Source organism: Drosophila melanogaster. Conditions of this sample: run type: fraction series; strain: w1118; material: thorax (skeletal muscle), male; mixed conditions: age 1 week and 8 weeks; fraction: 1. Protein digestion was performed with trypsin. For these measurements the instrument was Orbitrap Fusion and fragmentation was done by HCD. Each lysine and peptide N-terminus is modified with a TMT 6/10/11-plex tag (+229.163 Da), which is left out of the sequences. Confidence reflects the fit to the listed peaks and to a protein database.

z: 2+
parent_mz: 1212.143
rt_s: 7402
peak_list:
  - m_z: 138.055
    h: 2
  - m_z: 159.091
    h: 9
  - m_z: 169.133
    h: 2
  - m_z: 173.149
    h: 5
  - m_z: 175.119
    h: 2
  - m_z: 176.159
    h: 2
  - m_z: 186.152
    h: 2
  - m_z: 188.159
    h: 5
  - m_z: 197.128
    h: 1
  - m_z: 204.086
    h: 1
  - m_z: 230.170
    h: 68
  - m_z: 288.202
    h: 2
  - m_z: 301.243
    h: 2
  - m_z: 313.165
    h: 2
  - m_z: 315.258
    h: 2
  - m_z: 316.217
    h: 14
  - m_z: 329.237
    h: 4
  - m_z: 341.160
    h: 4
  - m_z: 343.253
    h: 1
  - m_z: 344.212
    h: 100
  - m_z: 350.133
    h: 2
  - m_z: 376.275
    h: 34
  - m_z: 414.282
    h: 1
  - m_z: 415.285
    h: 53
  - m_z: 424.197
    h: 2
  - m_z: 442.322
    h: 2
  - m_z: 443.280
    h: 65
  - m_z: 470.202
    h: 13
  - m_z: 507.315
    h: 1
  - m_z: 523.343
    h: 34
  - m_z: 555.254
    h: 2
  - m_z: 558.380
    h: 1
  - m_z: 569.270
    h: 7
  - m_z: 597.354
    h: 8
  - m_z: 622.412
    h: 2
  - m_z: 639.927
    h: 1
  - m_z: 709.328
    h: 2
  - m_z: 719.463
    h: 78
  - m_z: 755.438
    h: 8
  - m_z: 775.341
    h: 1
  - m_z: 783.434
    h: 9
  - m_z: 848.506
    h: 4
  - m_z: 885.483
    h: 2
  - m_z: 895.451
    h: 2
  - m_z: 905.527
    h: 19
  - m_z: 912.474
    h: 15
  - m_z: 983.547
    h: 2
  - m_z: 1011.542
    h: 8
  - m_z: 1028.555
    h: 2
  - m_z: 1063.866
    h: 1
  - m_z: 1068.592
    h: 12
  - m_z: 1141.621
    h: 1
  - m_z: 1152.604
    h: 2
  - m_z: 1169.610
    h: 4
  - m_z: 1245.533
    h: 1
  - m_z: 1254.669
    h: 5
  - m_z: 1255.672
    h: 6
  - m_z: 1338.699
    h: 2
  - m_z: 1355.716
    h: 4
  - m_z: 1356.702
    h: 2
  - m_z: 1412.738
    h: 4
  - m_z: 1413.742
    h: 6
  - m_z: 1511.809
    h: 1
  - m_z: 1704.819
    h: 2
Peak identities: 376.275 is y1, 523.343 is y2, 622.412 is y3, 719.463 is y4, 848.506 is y5, 905.527 is y6, 1068.592 is y7, 1254.669 is y8, 1412.738 is y10, 1511.809 is y11, 344.212 is b1, 443.280 is b2, 597.354 is b4, 783.434 is b5, 912.474 is b6, 1011.542 is b7, 1169.610 is b9, 1704.819 is b13, 1338.699 is y9-NH3, 895.451 is b6-NH3, 316.217 is a1, 415.285 is a2, 755.438 is a5, 983.547 is a7, 1141.621 is a9, 169.133 is internal VP-CO, 197.128 is internal VP, 341.160 is internal PGW, 350.133 is internal YGE, 470.202 is internal PGWE, 569.270 is internal PGWEV, 159.091 is imm. W, 230.170 is intact tag, 1255.672 is y8 iso1, 1413.742 is y10 iso1
Sequence: NVPGWEVGTWYGEPVFK
P(correct): 0.99
Close rivals: none in contention
PTMs: only the fixed ones
Molecular formula: C111[13C]8H169N23[15N]2O29
Calculated monoisotopic mass: 2422.2727 Da
Intensity explained: 91%
Taxon: Drosophila melanogaster
Order not shown by the fragments: P3-G4, G8-T9